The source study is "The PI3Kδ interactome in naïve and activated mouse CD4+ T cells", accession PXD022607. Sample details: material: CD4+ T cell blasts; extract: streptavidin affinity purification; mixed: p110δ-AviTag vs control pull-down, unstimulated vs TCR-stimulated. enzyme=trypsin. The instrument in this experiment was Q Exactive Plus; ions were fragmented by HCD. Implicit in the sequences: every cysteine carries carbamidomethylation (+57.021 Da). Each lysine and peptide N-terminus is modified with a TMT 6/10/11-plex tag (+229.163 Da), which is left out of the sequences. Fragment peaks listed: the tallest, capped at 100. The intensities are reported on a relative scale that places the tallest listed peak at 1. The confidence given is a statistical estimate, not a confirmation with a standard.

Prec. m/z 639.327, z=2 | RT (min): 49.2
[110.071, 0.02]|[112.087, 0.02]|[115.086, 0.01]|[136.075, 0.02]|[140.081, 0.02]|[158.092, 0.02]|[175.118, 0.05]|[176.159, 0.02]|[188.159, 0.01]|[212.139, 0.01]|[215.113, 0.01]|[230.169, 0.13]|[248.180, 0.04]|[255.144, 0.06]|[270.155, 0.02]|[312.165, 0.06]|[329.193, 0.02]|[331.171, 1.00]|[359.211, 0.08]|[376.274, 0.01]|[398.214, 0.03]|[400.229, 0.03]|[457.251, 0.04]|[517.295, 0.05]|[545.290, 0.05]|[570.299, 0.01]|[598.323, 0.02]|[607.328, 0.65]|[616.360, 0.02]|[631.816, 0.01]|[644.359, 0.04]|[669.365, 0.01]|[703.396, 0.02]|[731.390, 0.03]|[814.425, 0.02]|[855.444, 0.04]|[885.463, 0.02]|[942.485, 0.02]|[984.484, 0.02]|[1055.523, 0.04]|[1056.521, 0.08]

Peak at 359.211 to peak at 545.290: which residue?
The peaks are 186.079 apart, matching tryptophan (W) with residue mass 186.079.

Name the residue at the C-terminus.
R = arginine.

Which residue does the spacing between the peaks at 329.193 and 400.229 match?
The gap is 71.036, which matches alanine (A), residue mass 71.037.

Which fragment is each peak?
- 175.12: y1
- 329.19: y3
- 400.23: y4
- 359.21: b1
- 545.29: b2
- 644.36: b3
- 731.39: b4
- 158.09: y1-NH3
- 255.14: y2-NH3
- 312.17: y3-NH3
- 570.30: y6-CH4SO
- 669.37: y7-CH4SO
- 855.44: y8-CH4SO
- 814.43: b5-CH4SO
- 885.46: b6-CH4SO
- 942.49: b7-CH4SO
- 517.30: a2
- 616.36: a3
- 703.40: a4
- 607.33: prec-CH4SO++
- 112.09: immonium R-NH3
- 230.17: tag ion

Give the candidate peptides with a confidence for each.
EWVSM[Oxidation]AGPR (confidence 99%)

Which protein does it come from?
DNA replication licensing factor MCM2 (Mcm2, P97310), residues 184 to 192.

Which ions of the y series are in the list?
y1, y3 and y4.

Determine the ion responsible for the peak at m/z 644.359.
Ion b3 is the peak at m/z 644.359: the first 3 residues (EWV), charge 1+.